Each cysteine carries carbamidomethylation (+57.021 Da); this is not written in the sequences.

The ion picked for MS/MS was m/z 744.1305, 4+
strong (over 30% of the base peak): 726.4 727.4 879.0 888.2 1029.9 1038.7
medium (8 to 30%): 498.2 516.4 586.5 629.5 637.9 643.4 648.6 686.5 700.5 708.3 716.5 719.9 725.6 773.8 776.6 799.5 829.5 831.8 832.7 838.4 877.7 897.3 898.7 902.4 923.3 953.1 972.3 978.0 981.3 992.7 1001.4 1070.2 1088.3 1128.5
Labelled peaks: 516.4: y4 | 629.5: y5 +L | 776.6: y6 +F | 992.7: y8 +TD | 888.2: y15 2+ | 981.3: y17 2+ +DA | 1038.7: y18 2+ +D | 1088.3: y19 2+ +V | 686.5: b7 | 799.5: b8 +I | 898.7: b9 +V | 1128.5: b11 +DD | 879.0: y15-H2O 2+
Sequence: VTTAIEAIVDDAPIMEQIATDFLETTR(+10.01)
ID confidence: strong
Modified residues: a heavy SILAC label on R27; Calculated mass: 2972.4928 Da; Mass error: +0.0 ppm; Bonds covered: 10 of 26; Taxon: Staphylococcus aureus; Precursor neutral mass: 2972.493 Da

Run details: This one is from Staphylococcus aureus subsp. aureus str. Newman. Recorded for this sample: strain: Newman; material: cells; medium: chemically defined medium without methionine; treatment: methionine addition after methionine deprivation; dose: 10 mM methionine. The digestion used trypsin. Fragment masses are of low resolution, good to about 0.5 m/z.